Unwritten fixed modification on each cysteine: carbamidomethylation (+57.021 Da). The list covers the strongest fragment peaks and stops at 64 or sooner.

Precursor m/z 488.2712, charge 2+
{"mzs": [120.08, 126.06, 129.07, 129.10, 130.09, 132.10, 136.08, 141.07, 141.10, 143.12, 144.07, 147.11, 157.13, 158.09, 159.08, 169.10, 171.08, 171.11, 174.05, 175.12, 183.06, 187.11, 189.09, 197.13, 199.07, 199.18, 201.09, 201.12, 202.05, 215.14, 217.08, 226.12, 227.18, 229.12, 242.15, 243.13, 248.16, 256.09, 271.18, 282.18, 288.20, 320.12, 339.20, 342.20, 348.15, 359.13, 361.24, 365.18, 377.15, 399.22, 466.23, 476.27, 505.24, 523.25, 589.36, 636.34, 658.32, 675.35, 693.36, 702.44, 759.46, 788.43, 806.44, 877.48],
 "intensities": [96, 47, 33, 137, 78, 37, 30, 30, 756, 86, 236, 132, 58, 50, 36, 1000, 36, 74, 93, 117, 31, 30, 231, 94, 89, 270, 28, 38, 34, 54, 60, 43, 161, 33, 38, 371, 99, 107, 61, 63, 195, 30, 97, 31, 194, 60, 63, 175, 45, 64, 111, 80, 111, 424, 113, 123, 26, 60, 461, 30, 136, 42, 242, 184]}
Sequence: DTGLLDLTK
Chance of being right: 90%
Runners-up: none found
Modifications: none
Theoretical neutral mass: 974.5284 Da
Intensity explained: 17%
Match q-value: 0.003
Order taken from the database: D1-T2
Assigned peaks:
y1	147.11
y2	248.16
y3	361.24
y4	476.27
y5	589.36
y6	702.44
y7	759.46
b2	217.08
y1-H2O	129.10
y1-NH3	130.09
b2-H2O	199.07
b3-H2O	256.09
a2	189.09

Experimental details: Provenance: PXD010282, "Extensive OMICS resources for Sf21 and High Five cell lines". Species in the dataset: Spodoptera frugiperda and Trichoplusia ni. The sample: strain: Sf21; material: cells; extract: tryptic peptides, high pH reversed-phase prefractionated; method: MaxQuant Andromeda peak list, HCD FTMS. The protein sample was treated with trypsin for digestion. Fragments with a clear isotope pattern were recalculated as singly charged ions.